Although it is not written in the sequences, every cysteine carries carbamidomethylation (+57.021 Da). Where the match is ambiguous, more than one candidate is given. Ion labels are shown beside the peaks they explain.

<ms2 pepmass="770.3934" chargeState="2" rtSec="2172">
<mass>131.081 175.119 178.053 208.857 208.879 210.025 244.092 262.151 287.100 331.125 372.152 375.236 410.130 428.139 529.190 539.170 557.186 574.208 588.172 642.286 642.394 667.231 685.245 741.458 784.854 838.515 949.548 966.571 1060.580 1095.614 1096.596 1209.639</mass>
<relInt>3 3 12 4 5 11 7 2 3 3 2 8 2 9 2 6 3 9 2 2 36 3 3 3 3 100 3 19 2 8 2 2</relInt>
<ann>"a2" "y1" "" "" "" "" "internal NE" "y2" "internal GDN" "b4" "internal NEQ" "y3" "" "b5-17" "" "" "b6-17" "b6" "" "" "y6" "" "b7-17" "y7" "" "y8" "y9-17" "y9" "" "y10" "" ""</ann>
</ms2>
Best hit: SAGDNEQPVPAVLSR
Match probability: 99%
Modified residues: none
Formula: C64H106N20O24
Calculated monoisotopic mass: 1538.7689 Da
Share of listed intensity explained: 79%
Organism: Amycolatopsis mediterranei
Measured neutral mass: 1538.772 Da

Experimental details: The sample was obtained from Amycolatopsis mediterranei S699. Proteome profiling compares wild type Amycolatopsis mediterranei S699 with the mutant DCO#34, which produces 24-desmethylrifamycin B, at 42 h and 96 h of growth to study how rifamycin and its analog are made. A strain that does not produce the analog serves as negative control. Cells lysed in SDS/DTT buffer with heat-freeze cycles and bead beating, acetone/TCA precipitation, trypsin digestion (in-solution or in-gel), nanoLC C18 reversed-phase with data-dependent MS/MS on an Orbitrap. The sample: material: cells. Proteins were digested with trypsin. MS used: Q Exactive.